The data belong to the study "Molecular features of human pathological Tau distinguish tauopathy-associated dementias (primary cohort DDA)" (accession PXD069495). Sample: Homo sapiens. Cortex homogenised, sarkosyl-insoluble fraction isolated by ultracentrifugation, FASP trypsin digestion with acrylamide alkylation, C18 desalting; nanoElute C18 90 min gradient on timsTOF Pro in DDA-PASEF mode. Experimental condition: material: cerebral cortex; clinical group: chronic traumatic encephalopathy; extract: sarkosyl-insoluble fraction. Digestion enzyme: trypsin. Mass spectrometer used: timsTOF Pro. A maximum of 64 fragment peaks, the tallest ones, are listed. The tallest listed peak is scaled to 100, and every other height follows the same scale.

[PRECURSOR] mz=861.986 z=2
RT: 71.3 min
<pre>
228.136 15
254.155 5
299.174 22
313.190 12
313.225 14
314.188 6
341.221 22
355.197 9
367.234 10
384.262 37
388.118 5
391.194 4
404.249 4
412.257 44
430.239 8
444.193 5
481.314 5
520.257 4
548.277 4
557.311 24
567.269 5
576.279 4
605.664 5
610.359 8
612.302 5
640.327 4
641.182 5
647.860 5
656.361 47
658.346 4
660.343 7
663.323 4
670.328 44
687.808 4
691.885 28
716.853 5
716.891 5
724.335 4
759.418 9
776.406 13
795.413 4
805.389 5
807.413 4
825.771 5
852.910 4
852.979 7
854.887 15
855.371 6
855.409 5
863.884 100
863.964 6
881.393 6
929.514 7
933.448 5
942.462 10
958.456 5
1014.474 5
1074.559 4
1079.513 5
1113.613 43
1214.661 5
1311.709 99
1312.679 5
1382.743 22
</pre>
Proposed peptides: {"GVALAPTPSAVVC[Propionamide]TLPR": 0.99}
Chemical formula: C76H131N21O22S | Theoretical neutral mass: 1721.9498 Da | Matched intensity: 52% | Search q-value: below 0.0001 | Source protein: Inactive phospholipase C-like protein 2 (PLCL2, Q9UPR0)
Ion assignments:
<pre>
228.136 15 "b3"
254.155 5 "n/a"
299.174 22 "n/a"
313.190 12 "n/a"
313.225 14 "a4"
314.188 6 "n/a"
341.221 22 "b4"
355.197 9 "PSAV internal"
367.234 10 "n/a"
384.262 37 "a5"
388.118 5 "n/a"
391.194 4 "n/a"
404.249 4 "n/a"
412.257 44 "b5"
430.239 8 "n/a"
444.193 5 "n/a"
481.314 5 "n/a"
520.257 4 "n/a"
548.277 4 "n/a"
557.311 24 "y10²⁺"
567.269 5 "n/a"
576.279 4 "n/a"
605.664 5 "n/a"
610.359 8 "b7"
612.302 5 "n/a"
640.327 4 "n/a"
641.182 5 "n/a"
647.860 5 "n/a"
656.361 47 "y12²⁺"
658.346 4 "n/a"
660.343 7 "y5"
663.323 4 "n/a"
670.328 44 "n/a"
687.808 4 "n/a"
691.885 28 "y13²⁺"
716.853 5 "n/a"
716.891 5 "n/a"
724.335 4 "n/a"
759.418 9 "y6"
776.406 13 "n/a"
795.413 4 "n/a"
805.389 5 "n/a"
807.413 4 "n/a"
825.771 5 "n/a"
852.910 4 "n/a"
852.979 7 "parent-H2O²⁺"
854.887 15 "n/a"
855.371 6 "n/a"
855.409 5 "n/a"
863.884 100 "n/a"
863.964 6 "n/a"
881.393 6 "n/a"
929.514 7 "y8"
933.448 5 "n/a"
942.462 10 "n/a"
958.456 5 "n/a"
1014.474 5 "n/a"
1074.559 4 "n/a"
1079.513 5 "n/a"
1113.613 43 "y10"
1214.661 5 "y11"
1311.709 99 "y12"
1312.679 5 "n/a"
1382.743 22 "y13"
</pre>